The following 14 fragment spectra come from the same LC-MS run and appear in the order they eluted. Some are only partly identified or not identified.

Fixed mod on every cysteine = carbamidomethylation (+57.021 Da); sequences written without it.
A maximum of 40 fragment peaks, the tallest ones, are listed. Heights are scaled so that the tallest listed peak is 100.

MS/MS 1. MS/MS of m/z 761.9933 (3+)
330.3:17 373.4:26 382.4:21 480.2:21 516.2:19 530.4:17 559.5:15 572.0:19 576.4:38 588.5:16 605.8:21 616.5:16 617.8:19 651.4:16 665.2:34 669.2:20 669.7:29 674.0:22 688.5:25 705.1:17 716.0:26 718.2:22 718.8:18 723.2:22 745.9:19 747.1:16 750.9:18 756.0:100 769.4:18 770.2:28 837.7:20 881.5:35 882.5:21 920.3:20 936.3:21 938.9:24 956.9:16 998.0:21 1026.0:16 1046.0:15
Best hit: DSSTMSHTVACGGGGDHSHQVR isolated at M+1
ID confidence: 0.90
Bond coverage: 7 of 21 | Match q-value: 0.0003
Fragment assignments:
330.3 17 none
373.4 26 none
382.4 21 y6++
480.2 21 none
516.2 19 none
530.4 17 none
559.5 15 none
572.0 19 none
576.4 38 b18-H2O+++
588.5 16 none
605.8 21 none
616.5 16 none
617.8 19 b12++
651.4 16 none
665.2 34 none
669.2 20 none
669.7 29 y13++
674.0 22 none
688.5 25 none
705.1 17 none
716.0 26 none
718.2 22 none
718.8 18 y14++
723.2 22 none
745.9 19 none
747.1 16 none
750.9 18 none
756.0 100 parent-H2O+++
769.4 18 y15++
770.2 28 none
837.7 20 y16++
881.5 35 y17++
882.5 21 none
920.3 20 none
936.3 21 none
938.9 24 none
956.9 16 none
998.0 21 none
1026.0 16 none
1046.0 15 b21-H2O++

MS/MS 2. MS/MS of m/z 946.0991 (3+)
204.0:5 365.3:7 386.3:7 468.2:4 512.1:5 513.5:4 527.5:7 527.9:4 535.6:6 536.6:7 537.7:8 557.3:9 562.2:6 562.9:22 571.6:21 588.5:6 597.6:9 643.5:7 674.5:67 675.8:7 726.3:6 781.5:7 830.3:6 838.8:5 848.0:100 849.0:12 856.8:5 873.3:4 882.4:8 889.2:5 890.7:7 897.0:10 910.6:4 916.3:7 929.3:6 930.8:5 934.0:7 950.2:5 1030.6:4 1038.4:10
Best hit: HARPPDPPTTAPPDSSSSSTNSGSQDNK isolated at M+1
ID confidence: 0.90
Bond coverage: 6 of 27 | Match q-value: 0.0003
Fragment assignments:
204.0 5 none
365.3 7 b3
386.3 7 b7++
468.2 4 none
512.1 5 none
513.5 4 none
527.5 7 none
527.9 4 none
535.6 6 none
536.6 7 none
537.7 8 none
557.3 9 none
562.2 6 none
562.9 22 y11++
571.6 21 b11++ or b17+++
588.5 6 none
597.6 9 none
643.5 7 none
674.5 67 b6
675.8 7 none
726.3 6 none
781.5 7 none
830.3 6 none
838.8 5 none
848.0 100 y17++
849.0 12 none
856.8 5 none
873.3 4 none
882.4 8 none
889.2 5 none
890.7 7 none
897.0 10 none
910.6 4 none
916.3 7 none
929.3 6 none
930.8 5 none
934.0 7 y19++
950.2 5 none
1030.6 4 none
1038.4 10 none

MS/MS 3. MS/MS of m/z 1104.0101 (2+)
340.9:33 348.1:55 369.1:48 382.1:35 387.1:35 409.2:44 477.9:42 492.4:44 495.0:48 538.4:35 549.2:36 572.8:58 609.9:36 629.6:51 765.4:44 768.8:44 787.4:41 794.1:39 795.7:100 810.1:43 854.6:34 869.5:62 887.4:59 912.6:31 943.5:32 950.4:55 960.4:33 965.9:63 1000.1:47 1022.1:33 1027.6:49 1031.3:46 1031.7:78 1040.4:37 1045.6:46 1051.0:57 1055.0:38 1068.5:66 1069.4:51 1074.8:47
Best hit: AGGGGSNATTLSHPGFGTSGGSSNK isolated at M+1
ID confidence: 0.35
Fragment assignments:
340.9 33 none
348.1 55 y3
369.1 48 b6-H2O
382.1 35 none
387.1 35 b6
409.2 44 none
477.9 42 none
492.4 44 y5
495.0 48 none
538.4 35 none
549.2 36 y6
572.8 58 none
609.9 36 none
629.6 51 none
765.4 44 none
768.8 44 none
787.4 41 none
794.1 39 none
795.7 100 none
810.1 43 none
854.6 34 none
869.5 62 b11-H2O
887.4 59 b11
912.6 31 none
943.5 32 none
950.4 55 none
960.4 33 none
965.9 63 none
1000.1 47 none
1022.1 33 none
1027.6 49 none
1031.3 46 none
1031.7 78 none
1040.4 37 none
1045.6 46 none
1051.0 57 none
1055.0 38 none
1068.5 66 none
1069.4 51 none
1074.8 47 none

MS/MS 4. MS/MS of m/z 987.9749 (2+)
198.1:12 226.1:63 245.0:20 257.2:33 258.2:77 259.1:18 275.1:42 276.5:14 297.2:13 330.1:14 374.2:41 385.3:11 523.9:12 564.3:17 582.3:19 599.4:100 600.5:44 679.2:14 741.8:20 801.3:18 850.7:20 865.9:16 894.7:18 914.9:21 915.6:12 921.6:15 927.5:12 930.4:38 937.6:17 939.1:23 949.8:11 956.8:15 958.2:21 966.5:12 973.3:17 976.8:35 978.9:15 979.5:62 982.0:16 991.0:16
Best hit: DETGQSLREETEPQVQK isolated at M+1
ID confidence: 0.95
Bond coverage: 5 of 16 | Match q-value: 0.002
Fragment assignments:
198.1 12 none
226.1 63 none
245.0 20 b2
257.2 33 y2-H2O
258.2 77 y2-NH3
259.1 18 none
275.1 42 y2
276.5 14 none
297.2 13 none
330.1 14 none
374.2 41 y3
385.3 11 none
523.9 12 none
564.3 17 none
582.3 19 y5-NH3
599.4 100 y5
600.5 44 y5 M+1
679.2 14 none
741.8 20 none
801.3 18 none
850.7 20 none
865.9 16 none
894.7 18 none
914.9 21 none
915.6 12 none
921.6 15 none
927.5 12 none
930.4 38 y16++
937.6 17 none
939.1 23 none
949.8 11 none
956.8 15 none
958.2 21 none
966.5 12 none
973.3 17 none
976.8 35 none
978.9 15 none
979.5 62 none
982.0 16 none
991.0 16 none

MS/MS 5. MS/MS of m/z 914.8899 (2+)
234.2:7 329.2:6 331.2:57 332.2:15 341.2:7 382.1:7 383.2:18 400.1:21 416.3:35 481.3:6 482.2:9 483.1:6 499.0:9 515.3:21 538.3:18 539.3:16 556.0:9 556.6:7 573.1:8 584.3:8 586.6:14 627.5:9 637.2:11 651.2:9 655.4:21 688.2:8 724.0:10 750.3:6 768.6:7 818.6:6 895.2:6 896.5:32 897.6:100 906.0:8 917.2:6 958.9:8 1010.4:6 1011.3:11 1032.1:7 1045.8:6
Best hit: RSYEDDEDMDLQPSK isolated at M+1
ID confidence: 0.60
Fragment assignments:
234.2 7 y2
329.2 6 none
331.2 57 y3
332.2 15 none
341.2 7 none
382.1 7 none
383.2 18 none
400.1 21 none
416.3 35 none
481.3 6 none
482.2 9 none
483.1 6 none
499.0 9 none
515.3 21 none
538.3 18 none
539.3 16 none
556.0 9 none
556.6 7 none
573.1 8 none
584.3 8 none
586.6 14 none
627.5 9 none
637.2 11 none
651.2 9 b5
655.4 21 none
688.2 8 none
724.0 10 none
750.3 6 none
768.6 7 none
818.6 6 y7
895.2 6 b7
896.5 32 none
897.6 100 none
906.0 8 none
917.2 6 none
958.9 8 none
1010.4 6 b8
1011.3 11 none
1032.1 7 none
1045.8 6 none

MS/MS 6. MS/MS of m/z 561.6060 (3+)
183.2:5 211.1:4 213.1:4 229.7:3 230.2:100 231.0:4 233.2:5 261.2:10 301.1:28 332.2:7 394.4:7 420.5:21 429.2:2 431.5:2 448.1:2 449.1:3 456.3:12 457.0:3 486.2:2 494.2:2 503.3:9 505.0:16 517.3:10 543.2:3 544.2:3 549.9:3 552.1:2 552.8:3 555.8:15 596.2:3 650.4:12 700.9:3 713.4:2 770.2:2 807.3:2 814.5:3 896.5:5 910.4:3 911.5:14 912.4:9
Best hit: RYEFQGN(+0.98)HFQVTR
ID confidence: 0.80
Competing matches: RYEFQ(+0.98)GNHFQVTR, probability 0.05
Same sequence; the site is what is uncertain.
Fragment assignments, taking the likeliest candidate:
183.2 5 none
211.1 4 none
213.1 4 none
229.7 3 none
230.2 100 none
231.0 4 none
233.2 5 none
261.2 10 none
301.1 28 none
332.2 7 none
394.4 7 none
420.5 21 none
429.2 2 none
431.5 2 none
448.1 2 none
449.1 3 none
456.3 12 none
457.0 3 none
486.2 2 none
494.2 2 none
503.3 9 y4
505.0 16 none
517.3 10 b8++
543.2 3 none
544.2 3 none
549.9 3 none
552.1 2 none
552.8 3 none
555.8 15 parent-H2O+++
596.2 3 b4
650.4 12 y5
700.9 3 none
713.4 2 none
770.2 2 none
807.3 2 none
814.5 3 none
896.5 5 b7
910.4 3 none
911.5 14 none
912.4 9 none

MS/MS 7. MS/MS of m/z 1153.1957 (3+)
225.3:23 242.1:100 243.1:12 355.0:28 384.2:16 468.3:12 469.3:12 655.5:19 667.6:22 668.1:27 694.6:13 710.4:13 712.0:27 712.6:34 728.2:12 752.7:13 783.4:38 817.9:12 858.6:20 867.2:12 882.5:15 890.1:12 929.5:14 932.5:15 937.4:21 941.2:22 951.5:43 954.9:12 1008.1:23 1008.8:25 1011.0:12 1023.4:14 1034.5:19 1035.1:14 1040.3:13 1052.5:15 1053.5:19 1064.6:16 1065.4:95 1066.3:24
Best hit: LQLGTSQEGQGQTGSHGELLTPTAGGPAAGCCCR isolated at M+1
ID confidence: 0.90
Bond coverage: 8 of 33 | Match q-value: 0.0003
Fragment assignments:
225.3 23 b2-NH3
242.1 100 b2
243.1 12 none
355.0 28 none
384.2 16 none
468.3 12 none
469.3 12 none
655.5 19 y4
667.6 22 none
668.1 27 y13++
694.6 13 none
710.4 13 b7-H2O or y21+++
712.0 27 none
712.6 34 y5
728.2 12 none
752.7 13 none
783.4 38 y6
817.9 12 none
858.6 20 none
867.2 12 none
882.5 15 none
890.1 12 none
929.5 14 none
932.5 15 none
937.4 21 none
941.2 22 none
951.5 43 y8
954.9 12 none
1008.1 23 none
1008.8 25 none
1011.0 12 none
1023.4 14 none
1034.5 19 none
1035.1 14 y31+++
1040.3 13 none
1052.5 15 none
1053.5 19 none
1064.6 16 none
1065.4 95 y10
1066.3 24 y10 M+1

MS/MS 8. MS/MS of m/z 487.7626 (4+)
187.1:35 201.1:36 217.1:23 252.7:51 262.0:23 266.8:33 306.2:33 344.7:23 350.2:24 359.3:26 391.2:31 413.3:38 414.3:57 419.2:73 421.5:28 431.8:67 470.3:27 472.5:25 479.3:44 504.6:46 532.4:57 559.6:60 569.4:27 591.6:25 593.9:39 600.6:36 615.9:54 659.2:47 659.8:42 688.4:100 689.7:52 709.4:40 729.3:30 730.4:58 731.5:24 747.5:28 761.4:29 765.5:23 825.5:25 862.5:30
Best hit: PAHLIVSLYEHPSISER
ID confidence: 0.99
Bond coverage: 10 of 16 | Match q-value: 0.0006
Fragment assignments:
187.1 35 none
201.1 36 none
217.1 23 none
252.7 51 y4++
262.0 23 none
266.8 33 b5++
306.2 33 b3
344.7 23 y6++
350.2 24 none
359.3 26 none
391.2 31 y3
413.3 38 y7++
414.3 57 none
419.2 73 b4
421.5 28 none
431.8 67 none
470.3 27 none
472.5 25 none
479.3 44 none
504.6 46 none
532.4 57 b5
559.6 60 y9++
569.4 27 none
591.6 25 none
593.9 39 none
600.6 36 none
615.9 54 y10++
659.2 47 y11++
659.8 42 none
688.4 100 y6
689.7 52 none
709.4 40 none
729.3 30 none
730.4 58 none
731.5 24 none
747.5 28 none
761.4 29 none
765.5 23 y13++
825.5 25 y7
862.5 30 none

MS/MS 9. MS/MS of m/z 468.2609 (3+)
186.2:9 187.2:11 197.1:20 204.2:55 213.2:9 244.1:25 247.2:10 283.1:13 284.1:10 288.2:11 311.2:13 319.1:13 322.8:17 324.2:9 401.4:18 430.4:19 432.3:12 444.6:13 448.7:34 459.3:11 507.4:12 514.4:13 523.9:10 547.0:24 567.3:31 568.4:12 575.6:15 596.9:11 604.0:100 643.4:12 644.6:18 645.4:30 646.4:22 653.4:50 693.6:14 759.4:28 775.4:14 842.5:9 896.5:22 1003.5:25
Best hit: PVGGPVHLDVLDGK
ID confidence: 0.99
Bond coverage: 9 of 13 | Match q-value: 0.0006
Fragment assignments:
186.2 9 y2-H2O
187.2 11 none
197.1 20 b2
204.2 55 y2
213.2 9 none
244.1 25 none
247.2 10 none
283.1 13 none
284.1 10 none
288.2 11 none
311.2 13 b4
319.1 13 y3
322.8 17 b7++
324.2 9 none
401.4 18 none
430.4 19 none
432.3 12 y4
444.6 13 none
448.7 34 y8++
459.3 11 none
507.4 12 b6
514.4 13 none
523.9 10 none
547.0 24 y10++
567.3 31 none
568.4 12 none
575.6 15 y11++
596.9 11 none
604.0 100 y12++
643.4 12 none
644.6 18 none
645.4 30 none
646.4 22 none
653.4 50 y13++
693.6 14 none
759.4 28 y7
775.4 14 none
842.5 9 none
896.5 22 y8
1003.5 25 none

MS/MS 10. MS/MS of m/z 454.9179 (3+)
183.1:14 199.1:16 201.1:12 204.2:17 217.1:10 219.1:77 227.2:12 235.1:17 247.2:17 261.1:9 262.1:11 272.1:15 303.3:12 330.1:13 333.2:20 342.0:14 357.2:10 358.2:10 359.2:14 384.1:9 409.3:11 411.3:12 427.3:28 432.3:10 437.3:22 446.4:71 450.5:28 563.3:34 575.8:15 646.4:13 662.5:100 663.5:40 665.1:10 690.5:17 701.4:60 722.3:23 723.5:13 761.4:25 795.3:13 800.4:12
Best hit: RN(+0.98)SLGGDVLFVGK
ID confidence: 0.90
Bond coverage: 8 of 12 | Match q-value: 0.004
Fragment assignments:
183.1 14 none
199.1 16 none
201.1 12 none
204.2 17 y2
217.1 10 none
219.1 77 none
227.2 12 none
235.1 17 none
247.2 17 none
261.1 9 none
262.1 11 none
272.1 15 b2
303.3 12 y3
330.1 13 none
333.2 20 none
342.0 14 none
357.2 10 none
358.2 10 none
359.2 14 b3
384.1 9 none
409.3 11 none
411.3 12 none
427.3 28 none
432.3 10 y4-H2O
437.3 22 none
446.4 71 y9++
450.5 28 y4
563.3 34 y5
575.8 15 none
646.4 13 none
662.5 100 y6
663.5 40 y6 M+1
665.1 10 none
690.5 17 none
701.4 60 b7
722.3 23 none
723.5 13 none
761.4 25 none
795.3 13 none
800.4 12 b8

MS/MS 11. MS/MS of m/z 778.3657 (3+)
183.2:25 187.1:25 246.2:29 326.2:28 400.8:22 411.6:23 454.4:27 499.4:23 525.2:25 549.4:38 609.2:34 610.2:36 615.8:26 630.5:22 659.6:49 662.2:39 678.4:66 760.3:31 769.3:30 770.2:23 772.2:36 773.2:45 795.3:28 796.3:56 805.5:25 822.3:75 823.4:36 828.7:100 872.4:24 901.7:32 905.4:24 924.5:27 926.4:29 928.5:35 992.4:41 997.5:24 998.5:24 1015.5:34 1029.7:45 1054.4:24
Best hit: APVSVACGGESPLDGICLSEADK isolated at M+1
ID confidence: 0.90
Bond coverage: 9 of 22 | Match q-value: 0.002
Fragment assignments:
183.2 25 none
187.1 25 none
246.2 29 none
326.2 28 none
400.8 22 none
411.6 23 none
454.4 27 b5
499.4 23 b11-H2O++
525.2 25 b6
549.4 38 y5
609.2 34 none
610.2 36 none
615.8 26 none
630.5 22 none
659.6 49 y12++
662.2 39 y6
678.4 66 none
760.3 31 none
769.3 30 none
770.2 23 none
772.2 36 parent-H2O+++
773.2 45 none
795.3 28 none
796.3 56 y15++
805.5 25 y7-NH3
822.3 75 y7
823.4 36 y7 M+1
828.7 100 none
872.4 24 none
901.7 32 none
905.4 24 none
924.5 27 none
926.4 29 none
928.5 35 b10
992.4 41 y9
997.5 24 b11-H2O
998.5 24 none
1015.5 34 b11
1029.7 45 none
1054.4 24 none

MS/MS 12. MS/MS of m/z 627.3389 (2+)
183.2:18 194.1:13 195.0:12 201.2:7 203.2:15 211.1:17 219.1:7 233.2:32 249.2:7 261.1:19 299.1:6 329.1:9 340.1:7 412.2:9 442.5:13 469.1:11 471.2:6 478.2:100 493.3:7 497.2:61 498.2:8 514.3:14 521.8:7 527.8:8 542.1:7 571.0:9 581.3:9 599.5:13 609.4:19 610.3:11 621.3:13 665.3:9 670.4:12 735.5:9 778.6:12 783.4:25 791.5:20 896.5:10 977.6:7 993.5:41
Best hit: LFPLIQAMHPS
ID confidence: 0.99
Bond coverage: 8 of 10 | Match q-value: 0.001
Fragment assignments:
183.2 18 none
194.1 13 none
195.0 12 none
201.2 7 none
203.2 15 y2
211.1 17 none
219.1 7 none
233.2 32 a2
249.2 7 none
261.1 19 b2
299.1 6 none
329.1 9 none
340.1 7 y3
412.2 9 none
442.5 13 none
469.1 11 none
471.2 6 y4
478.2 100 none
493.3 7 none
497.2 61 y9++
498.2 8 none
514.3 14 none
521.8 7 none
527.8 8 none
542.1 7 none
571.0 9 y10++
581.3 9 none
599.5 13 none
609.4 19 none
610.3 11 none
621.3 13 none
665.3 9 none
670.4 12 y6
735.5 9 none
778.6 12 none
783.4 25 y7
791.5 20 none
896.5 10 y8
977.6 7 none
993.5 41 y9

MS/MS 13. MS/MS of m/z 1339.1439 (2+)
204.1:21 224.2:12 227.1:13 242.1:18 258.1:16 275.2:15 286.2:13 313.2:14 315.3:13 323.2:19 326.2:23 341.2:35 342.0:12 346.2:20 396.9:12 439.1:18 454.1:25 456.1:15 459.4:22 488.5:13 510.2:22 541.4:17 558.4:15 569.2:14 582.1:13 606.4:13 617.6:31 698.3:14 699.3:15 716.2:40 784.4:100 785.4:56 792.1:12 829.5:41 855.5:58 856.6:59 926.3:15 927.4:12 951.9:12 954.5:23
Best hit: MEDPGSVLSTACGTPGYVAPEVLAQK
ID confidence: 0.90
Bond coverage: 9 of 25 | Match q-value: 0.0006
Fragment assignments:
204.1 21 none
224.2 12 none
227.1 13 none
242.1 18 none
258.1 16 y2-NH3
275.2 15 y2
286.2 13 none
313.2 14 none
315.3 13 none
323.2 19 none
326.2 23 none
341.2 35 none
342.0 12 none
346.2 20 y3
396.9 12 none
439.1 18 none
454.1 25 none
456.1 15 none
459.4 22 y4
488.5 13 none
510.2 22 none
541.4 17 y5-NH3
558.4 15 y5
569.2 14 none
582.1 13 none
606.4 13 none
617.6 31 none
698.3 14 b7-H2O
699.3 15 none
716.2 40 b7
784.4 100 y7
785.4 56 y7 M+1
792.1 12 none
829.5 41 b8
855.5 58 y8
856.6 59 none
926.3 15 none
927.4 12 none
951.9 12 none
954.5 23 y9

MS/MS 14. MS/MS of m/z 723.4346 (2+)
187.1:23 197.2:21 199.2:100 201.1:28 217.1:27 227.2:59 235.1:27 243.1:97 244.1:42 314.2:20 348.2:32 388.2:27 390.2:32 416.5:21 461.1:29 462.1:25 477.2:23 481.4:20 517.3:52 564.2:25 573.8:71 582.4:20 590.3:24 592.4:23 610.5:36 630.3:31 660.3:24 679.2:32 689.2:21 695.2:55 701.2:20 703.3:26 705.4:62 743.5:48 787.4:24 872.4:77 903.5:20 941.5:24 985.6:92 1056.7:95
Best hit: LLYALEIIEALGK
ID confidence: 0.99
Bond coverage: 8 of 12 | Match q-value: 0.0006
Fragment assignments:
187.1 23 y2-NH3
197.2 21 none
199.2 100 a2
201.1 28 none
217.1 27 none
227.2 59 b2
235.1 27 none
243.1 97 none
244.1 42 none
314.2 20 none
348.2 32 none
388.2 27 y4
390.2 32 b3
416.5 21 none
461.1 29 b4
462.1 25 none
477.2 23 none
481.4 20 none
517.3 52 y5
564.2 25 none
573.8 71 none
582.4 20 none
590.3 24 none
592.4 23 none
610.5 36 y11++
630.3 31 y6
660.3 24 none
679.2 32 none
689.2 21 none
695.2 55 none
701.2 20 none
703.3 26 b6
705.4 62 none
743.5 48 y7
787.4 24 none
872.4 77 y8
903.5 20 none
941.5 24 none
985.6 92 y9
1056.7 95 y10

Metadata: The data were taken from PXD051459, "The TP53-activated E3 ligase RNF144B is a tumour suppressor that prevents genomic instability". The sample is from Mus musculus. Protease for the digest: trypsin. Acquisition details: instrument Orbitrap Eclipse, fragmentation HCD. The fragment scans are low resolution (about ±0.5 m/z).